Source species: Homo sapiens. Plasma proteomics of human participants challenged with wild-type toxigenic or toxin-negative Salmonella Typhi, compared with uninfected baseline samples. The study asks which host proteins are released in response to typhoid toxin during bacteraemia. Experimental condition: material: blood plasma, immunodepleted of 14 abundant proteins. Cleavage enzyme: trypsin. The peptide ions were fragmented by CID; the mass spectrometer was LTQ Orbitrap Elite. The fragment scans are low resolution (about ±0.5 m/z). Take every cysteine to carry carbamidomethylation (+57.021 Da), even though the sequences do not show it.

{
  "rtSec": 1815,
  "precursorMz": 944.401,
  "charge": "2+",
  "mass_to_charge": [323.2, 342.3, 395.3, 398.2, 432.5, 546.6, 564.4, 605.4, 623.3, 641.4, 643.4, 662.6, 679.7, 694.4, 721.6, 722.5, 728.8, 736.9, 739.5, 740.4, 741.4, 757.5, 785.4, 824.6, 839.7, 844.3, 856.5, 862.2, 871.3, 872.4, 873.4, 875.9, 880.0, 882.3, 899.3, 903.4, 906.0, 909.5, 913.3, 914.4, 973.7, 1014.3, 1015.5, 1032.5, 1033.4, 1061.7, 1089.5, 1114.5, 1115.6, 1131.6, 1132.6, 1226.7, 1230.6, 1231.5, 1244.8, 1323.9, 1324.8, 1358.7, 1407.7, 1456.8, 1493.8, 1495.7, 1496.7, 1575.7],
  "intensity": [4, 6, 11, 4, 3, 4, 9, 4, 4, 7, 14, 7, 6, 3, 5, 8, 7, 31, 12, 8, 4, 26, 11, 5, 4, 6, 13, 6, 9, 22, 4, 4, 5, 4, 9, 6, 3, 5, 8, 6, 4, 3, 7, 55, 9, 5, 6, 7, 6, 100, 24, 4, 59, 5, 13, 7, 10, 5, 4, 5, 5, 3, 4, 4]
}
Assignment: (fo)-NSADNKVVCSCTEGYR
P(correct): 0.80
Precursor neutral mass: 1886.787 Da
Assigned peaks:
y3: 395.3
b4-H2O: 398.2
b6-NH3: 641.4
y12++: 736.9
b7-H2O: 739.5
b7: 757.5
y6: 785.4
b8: 856.5
y7: 872.4
y7 iso1: 873.4
y8: 1032.5
y8 iso1: 1033.4
y9-NH3: 1114.5
y9-NH3 iso1: 1115.6
y9: 1131.6
y9 iso1: 1132.6
y10: 1230.6
y10 iso1: 1231.5
y11: 1358.7
b13: 1493.8